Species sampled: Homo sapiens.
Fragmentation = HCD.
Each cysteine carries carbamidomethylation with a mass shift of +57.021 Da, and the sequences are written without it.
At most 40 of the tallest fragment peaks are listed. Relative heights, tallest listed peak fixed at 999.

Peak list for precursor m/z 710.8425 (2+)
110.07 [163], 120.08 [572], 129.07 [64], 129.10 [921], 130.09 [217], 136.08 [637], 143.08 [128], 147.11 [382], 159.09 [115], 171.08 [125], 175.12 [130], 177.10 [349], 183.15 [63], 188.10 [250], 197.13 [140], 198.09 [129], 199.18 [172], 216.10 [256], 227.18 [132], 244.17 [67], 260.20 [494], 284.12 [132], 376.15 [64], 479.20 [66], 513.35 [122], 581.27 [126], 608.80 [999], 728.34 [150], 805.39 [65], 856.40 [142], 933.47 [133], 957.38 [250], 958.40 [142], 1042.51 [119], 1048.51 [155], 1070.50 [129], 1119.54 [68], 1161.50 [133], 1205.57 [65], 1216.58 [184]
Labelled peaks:
mz,ion
120.08,immonium F
129.10,y_1-H2O
130.09,y_1-NH3
147.11,y_1
159.09,immonium W
177.10,a_2
260.20,y_2
284.12,internal PAD
608.80,y_10++
933.47,y_7
1048.51,y_8
1119.54,y_9
1161.50,b_10
1216.58,y_10
Ranked matches:
1) GFPADKDWEDIK: 99%
Modified residues: none
Precursor error: +2.4 ppm
Explained intensity: 55%
Protein match: Cyclin-dependent kinase 8 (CDK8, P49336)
Measured neutral mass: 1419.670 Da
Residues whose order the peaks leave open: G1-F2, K6-D10